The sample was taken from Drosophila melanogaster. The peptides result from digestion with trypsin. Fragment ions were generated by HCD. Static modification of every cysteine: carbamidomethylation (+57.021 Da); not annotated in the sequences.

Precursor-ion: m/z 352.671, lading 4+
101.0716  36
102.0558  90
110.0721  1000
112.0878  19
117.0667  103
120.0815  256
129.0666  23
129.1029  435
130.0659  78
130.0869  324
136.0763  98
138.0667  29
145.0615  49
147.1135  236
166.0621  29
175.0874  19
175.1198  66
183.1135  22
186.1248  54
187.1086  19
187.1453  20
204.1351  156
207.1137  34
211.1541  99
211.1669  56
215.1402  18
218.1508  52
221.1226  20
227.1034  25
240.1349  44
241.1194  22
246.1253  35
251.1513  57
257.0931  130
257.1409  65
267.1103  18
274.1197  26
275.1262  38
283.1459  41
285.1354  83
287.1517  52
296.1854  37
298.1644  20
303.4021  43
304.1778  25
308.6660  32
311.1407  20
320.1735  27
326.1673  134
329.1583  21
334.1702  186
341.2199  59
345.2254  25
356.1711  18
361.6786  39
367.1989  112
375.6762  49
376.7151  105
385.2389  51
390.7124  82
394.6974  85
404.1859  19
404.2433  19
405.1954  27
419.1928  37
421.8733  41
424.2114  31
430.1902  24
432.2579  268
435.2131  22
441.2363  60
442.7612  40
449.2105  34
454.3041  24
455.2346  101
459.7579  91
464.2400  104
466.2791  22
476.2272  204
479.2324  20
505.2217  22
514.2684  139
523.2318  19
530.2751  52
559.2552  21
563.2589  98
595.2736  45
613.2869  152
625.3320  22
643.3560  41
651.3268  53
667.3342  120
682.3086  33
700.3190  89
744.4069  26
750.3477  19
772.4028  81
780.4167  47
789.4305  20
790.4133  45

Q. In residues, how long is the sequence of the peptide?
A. Length: 12 residues.

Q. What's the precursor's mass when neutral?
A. 1406.655 Da, where the mass equals 4 times (m/z − 1.00728).

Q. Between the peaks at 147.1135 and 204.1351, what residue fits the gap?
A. Here the gap is 57.0216, a match for glycine (G) with its residue mass of 57.0215.

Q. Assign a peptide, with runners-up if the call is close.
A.
- GSFRGDHHFYGK: confident

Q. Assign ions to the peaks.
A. 110.0721 Imm-H | 112.0878 Imm-R-NH3 | 117.0667 a2+ | 120.0815 Imm-F | 129.1029 y1-H2O+ | 130.0869 y1-NH3+ | 136.0763 Imm-Y | 145.0615 b2+ | 147.1135 y1+ | 186.1248 y2-H2O+ | 187.1086 y2-NH3+ | 204.1351 y2+ | 274.1197 b3-H2O+ | 326.1673 y5++ | 329.1583 internal RGD | 367.1989 y3+ | 394.6974 y6++ | 421.8733 y10+++ | 476.2272 internal FRGD | 505.2217 internal HFYG | 514.2684 y4+ | 651.3268 y5+